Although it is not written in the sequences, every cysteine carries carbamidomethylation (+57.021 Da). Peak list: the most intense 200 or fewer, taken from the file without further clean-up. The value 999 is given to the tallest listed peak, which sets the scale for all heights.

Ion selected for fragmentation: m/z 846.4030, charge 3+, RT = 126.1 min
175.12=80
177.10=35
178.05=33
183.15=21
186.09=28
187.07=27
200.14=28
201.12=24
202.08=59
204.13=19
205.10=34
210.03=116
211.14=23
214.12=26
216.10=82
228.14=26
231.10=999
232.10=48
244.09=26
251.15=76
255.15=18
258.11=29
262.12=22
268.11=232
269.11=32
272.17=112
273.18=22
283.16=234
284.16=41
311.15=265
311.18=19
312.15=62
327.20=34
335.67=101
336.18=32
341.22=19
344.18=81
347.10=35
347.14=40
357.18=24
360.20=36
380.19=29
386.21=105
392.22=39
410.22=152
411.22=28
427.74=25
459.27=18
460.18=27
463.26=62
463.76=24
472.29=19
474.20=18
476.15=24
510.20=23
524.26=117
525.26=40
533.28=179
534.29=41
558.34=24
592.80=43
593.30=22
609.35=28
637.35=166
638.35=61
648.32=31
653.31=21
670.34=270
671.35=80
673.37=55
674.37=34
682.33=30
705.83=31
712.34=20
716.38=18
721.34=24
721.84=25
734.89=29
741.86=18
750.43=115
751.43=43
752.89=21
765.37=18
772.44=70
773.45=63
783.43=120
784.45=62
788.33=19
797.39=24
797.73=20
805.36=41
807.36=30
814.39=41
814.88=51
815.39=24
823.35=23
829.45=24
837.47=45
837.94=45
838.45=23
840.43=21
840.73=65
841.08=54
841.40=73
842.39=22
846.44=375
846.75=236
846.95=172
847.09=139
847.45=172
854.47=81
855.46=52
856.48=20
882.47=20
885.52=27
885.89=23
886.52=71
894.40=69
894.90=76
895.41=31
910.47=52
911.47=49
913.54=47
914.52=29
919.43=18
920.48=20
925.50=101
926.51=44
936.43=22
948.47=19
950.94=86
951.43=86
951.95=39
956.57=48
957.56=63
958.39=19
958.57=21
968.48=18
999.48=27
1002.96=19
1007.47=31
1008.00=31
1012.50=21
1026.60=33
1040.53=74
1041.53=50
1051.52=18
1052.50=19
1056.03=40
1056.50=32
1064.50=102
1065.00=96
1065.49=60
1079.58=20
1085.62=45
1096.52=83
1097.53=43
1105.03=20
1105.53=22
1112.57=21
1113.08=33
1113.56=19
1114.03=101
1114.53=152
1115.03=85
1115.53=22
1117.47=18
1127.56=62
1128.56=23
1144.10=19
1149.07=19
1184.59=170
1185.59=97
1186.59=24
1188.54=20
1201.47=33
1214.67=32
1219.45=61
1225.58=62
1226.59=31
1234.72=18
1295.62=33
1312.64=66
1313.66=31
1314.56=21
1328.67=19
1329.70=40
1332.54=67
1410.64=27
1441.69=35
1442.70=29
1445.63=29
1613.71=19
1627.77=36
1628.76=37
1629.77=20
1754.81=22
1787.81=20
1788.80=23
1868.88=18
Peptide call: (+26)-FHVNLLCGEEQGSDAALHFNPR [0.85]
Theoretical neutral mass: 2536.1917 Da
Mass error: -1.8 ppm
Intensity explained: 49%
Backbone bonds with an ion: 19 of 21
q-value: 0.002
From protein: Galectin-7 (LGALS7, P47929)
Position in protein: 33-54
Taxon: Homo sapiens
Observed mass: 2536.187 Da
Peak annotations:
175.12 → y1
272.17 → y2
386.21 → y3
533.28 → y4
670.34 → y5
335.67 → y5++
783.43 → y6
392.22 → y6++
854.47 → y7
427.74 → y7++
925.50 → y8
463.26 → y8++
1040.53 → y9
1127.56 → y10
1184.59 → y11
592.80 → y11++
1312.64 → y12
1441.69 → y13
721.34 → y13++
814.39 → y15++
894.40 → y16++
950.94 → y17++
1007.47 → y18++
1064.50 → y19++
1114.03 → y20++
311.15 → b2
410.22 → b3
524.26 → b4
637.35 → b5
750.43 → b6
910.47 → b7
1096.52 → b9
1225.58 → b10
1410.64 → b12
705.83 → b12++
1002.96 → b18++
255.15 → y2-NH3
653.31 → y5-NH3
1295.62 → y12-NH3
648.32 → y12-NH3++
712.34 → y13-H2O++
885.89 → y16-NH3++
1105.03 → y20-H2O++
283.16 → a2
609.35 → a5
882.47 → a7
840.73 → precursor-NH3+++
186.09 → int QG
187.07 → int GE
200.14 → int NL-CO
214.12 → int VN
228.14 → int NL
251.15 → int LH
258.11 → int EQ
262.12 → int FN
327.20 → int VNL
341.22 → int NLL
347.10 → int CGE
460.18 → int LCGE
476.15 → int CGEE
273.18 → y2 iso1
284.16 → a2 iso1
312.15 → b2 iso1
336.18 → y5++ iso1
411.22 → b3 iso1
463.76 → y8++ iso1
525.26 → b4 iso1
534.29 → y4 iso1
593.30 → y11++ iso1
638.35 → b5 iso1
671.35 → y5 iso1
721.84 → y13++ iso1
751.43 → b6 iso1
855.46 → y7 iso1
894.90 → y16++ iso1
926.51 → y8 iso1
951.43 → y17++ iso1
1041.53 → y9 iso1
1065.00 → y19++ iso1
1097.53 → b9 iso1
1105.53 → y20-H2O++ iso1
1114.53 → y20++ iso1
1115.03 → y20++ iso2
1115.53 → y20++ iso3
1128.56 → y10 iso1
1185.59 → y11 iso1
1186.59 → y11 iso2
1226.59 → b10 iso1
1442.70 → y13 iso1

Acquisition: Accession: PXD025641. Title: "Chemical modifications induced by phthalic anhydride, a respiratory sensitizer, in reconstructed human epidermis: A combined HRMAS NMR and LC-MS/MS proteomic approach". Organism of origin: Homo sapiens. Conditions of this sample: material: reconstructed human epidermis. Proteolysis: trypsin. Mass spectrometer used: Q Exactive HF.